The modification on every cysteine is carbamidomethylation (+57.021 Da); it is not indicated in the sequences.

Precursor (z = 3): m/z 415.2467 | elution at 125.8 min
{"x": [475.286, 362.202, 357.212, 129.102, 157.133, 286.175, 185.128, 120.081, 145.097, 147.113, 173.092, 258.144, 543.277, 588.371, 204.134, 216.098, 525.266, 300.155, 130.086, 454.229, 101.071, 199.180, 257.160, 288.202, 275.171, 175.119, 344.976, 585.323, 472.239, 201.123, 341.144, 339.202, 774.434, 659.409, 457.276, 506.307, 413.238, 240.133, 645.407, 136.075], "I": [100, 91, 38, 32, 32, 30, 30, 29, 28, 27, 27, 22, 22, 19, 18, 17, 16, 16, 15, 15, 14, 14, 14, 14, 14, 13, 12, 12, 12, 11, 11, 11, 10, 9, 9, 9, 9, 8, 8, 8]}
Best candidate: TAIAIDAIISQK - 99%
Modified residues: none
Elemental formula: C55H98N14O18
Share of listed intensity explained: 75%
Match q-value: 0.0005
Fragment annotation: 147.113 is y1, 275.171 is y2, 362.202 is y3, 475.286 is y4, 588.371 is y5, 659.409 is y6, 774.434 is y7, 173.092 is b2, 286.175 is b3, 357.212 is b4, 585.323 is b6, 129.102 is y1-18, 130.086 is y1-17, 257.160 is y2-18, 258.144 is y2-17, 457.276 is y4-18, 339.202 is b4-18, 145.097 is a2, 157.133 is AI-28 internal, 185.128 is AI internal, 201.123 is IS internal, 216.098 is SQ internal, 300.155 is AID internal, 413.238 is IAID internal, 101.071 is Imm-Q

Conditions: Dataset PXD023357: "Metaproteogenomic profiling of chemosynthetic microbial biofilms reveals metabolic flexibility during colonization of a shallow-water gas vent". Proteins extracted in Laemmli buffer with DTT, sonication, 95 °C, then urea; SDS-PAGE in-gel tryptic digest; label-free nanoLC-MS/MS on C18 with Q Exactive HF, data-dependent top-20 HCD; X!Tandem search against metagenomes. The sample: organism: microbial mat metagenome (Epsilon- and Gammaproteobacteria); material: filamentous microbial biofilm; setting: shallow-water marine gas vent, about 3 m depth; extract: total protein, Laemmli buffer and urea, in-gel trypsin digest; method: label-free nanoLC-MS/MS, C18, Q Exactive HF, data-dependent acquisition. Cleaved with trypsin.